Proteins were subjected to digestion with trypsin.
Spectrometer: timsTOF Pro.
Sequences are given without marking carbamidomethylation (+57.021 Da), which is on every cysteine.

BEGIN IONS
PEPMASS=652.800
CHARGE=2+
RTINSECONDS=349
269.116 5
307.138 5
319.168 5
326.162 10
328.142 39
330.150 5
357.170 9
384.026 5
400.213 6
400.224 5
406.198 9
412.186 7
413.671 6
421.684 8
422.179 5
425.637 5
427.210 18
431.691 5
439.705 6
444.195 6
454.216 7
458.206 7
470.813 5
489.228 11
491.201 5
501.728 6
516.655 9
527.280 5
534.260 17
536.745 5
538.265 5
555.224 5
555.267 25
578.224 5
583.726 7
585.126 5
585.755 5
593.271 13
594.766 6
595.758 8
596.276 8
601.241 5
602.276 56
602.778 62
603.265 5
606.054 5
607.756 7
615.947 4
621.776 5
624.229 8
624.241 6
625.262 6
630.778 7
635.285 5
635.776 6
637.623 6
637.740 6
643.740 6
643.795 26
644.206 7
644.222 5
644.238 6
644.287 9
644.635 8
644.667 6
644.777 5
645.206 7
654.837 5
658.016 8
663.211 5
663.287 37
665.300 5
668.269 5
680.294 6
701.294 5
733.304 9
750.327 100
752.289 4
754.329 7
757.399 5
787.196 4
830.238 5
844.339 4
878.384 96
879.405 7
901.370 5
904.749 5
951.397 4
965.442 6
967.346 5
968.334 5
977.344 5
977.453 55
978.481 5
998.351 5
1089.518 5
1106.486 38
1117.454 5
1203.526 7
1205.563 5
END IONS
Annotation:
319.17,y3
406.20,y4
534.26,y5
750.33,y7
878.38,y8
977.45,y9
489.23,y9(2+)
1106.49,y10
602.28,y11(2+)
328.14,b3
427.21,b4
555.27,b5
733.30,y7-NH3
593.27,y11-H2O(2+)
643.80,parent-H2O(2+)
644.29,parent-NH3(2+)
357.17,internal EVQ
602.78,y11(2+) isotope
Assignment: TPEVQSEQSSGR
Probability correct: 99%
Competing matches: nothing close
Mods: none
Cleavages seen: 8 of 11
Order not shown by the fragments: S6-E7, S10-R12